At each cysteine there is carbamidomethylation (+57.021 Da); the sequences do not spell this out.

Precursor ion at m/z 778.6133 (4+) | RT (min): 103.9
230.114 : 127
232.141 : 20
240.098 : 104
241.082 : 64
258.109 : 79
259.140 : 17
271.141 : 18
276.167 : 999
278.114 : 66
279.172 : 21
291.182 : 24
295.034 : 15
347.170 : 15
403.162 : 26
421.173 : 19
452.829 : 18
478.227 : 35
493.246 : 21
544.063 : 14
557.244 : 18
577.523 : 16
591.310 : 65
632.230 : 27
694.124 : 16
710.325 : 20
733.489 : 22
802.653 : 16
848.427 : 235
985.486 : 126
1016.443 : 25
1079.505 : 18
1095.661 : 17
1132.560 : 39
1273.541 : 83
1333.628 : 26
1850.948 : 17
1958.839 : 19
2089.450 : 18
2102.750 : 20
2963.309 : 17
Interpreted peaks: y2 = 276.167; y4 = 478.227; y5 = 591.310; y7 = 848.427; y8 = 985.486; y8++ = 493.246; y9 = 1132.560; y11 = 1333.628; b2 = 258.109; b3 = 421.173; y2-NH3 = 259.140; b2-H2O = 240.098; b2-NH3 = 241.082; b3-H2O = 403.162; b5-H2O = 632.230; b8-NH3 = 1016.443; b10-NH3 = 1273.541; b11-H2O++ = 710.325; a2 = 230.114; internal AQA = 271.141; internal YN = 278.114; internal FAQ = 347.170
Top candidate: QEYNDNLRQEFAQAANSFHAWLSDTR
Confidence: 90%
Modified residues: none
Molecular formula: C135H195N41O45
Mass error: +0.3 ppm
Share of listed intensity explained: 87%
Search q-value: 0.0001
Residues the ladder does not order: Q1-E2, N4-A15, N16-S17, A20-W21, S23-D24, T25-R26

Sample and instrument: Protease used: trypsin. Spectra were acquired on Q Exactive.